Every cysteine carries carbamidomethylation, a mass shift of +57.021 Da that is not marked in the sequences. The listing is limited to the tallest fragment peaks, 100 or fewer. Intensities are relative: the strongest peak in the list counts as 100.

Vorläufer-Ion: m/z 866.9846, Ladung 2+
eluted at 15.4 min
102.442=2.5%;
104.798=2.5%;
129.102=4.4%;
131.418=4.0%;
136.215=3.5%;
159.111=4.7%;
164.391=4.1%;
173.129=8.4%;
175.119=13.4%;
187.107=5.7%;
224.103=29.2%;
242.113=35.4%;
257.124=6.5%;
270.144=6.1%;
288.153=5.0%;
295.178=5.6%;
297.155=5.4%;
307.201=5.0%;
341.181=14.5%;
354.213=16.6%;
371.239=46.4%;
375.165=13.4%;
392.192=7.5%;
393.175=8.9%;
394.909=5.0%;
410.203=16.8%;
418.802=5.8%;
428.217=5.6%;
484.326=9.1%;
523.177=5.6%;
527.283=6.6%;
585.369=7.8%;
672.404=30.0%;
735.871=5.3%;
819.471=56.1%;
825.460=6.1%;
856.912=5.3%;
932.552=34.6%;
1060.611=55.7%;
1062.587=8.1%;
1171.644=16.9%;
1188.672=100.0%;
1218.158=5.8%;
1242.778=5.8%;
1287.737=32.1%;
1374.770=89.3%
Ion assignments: y10 at 1188.672; y12 at 1374.770; y7 at 819.471; y9 at 1060.611; y3 at 371.239; b3-H2O at 242.113; y8 at 932.552; y11 at 1287.737; y6 at 672.404; y10-NH3 at 1171.644; y3-NH3 at 354.213; b4-H2O at 341.181; y1 at 175.119; y4 at 484.326; y5 at 585.369; b6-H2O at 527.283; int QQ at 257.124; int TVS-H2O at 270.144; int VS at 187.107; b5-H2O at 428.217; int TVS at 288.153; int VS-CO at 159.111
Rank 1: GTTVSVQQLFSTLPVR
Confidence: secure, 99%
Alternatives: -
Mods: none | Intensity explained: 77% | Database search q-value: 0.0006

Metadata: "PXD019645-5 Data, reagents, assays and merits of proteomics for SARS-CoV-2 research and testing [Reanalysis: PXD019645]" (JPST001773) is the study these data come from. Deep-scale proteomes of cell line models used in SARS-CoV-2 research (Calu-3, Caco-2, ACE2-transfected A549, Vero E6) and proteome changes upon viral infection of Vero E6 cells, reanalysed here. Cleaved with trypsin. Run on Orbitrap Fusion Lumos.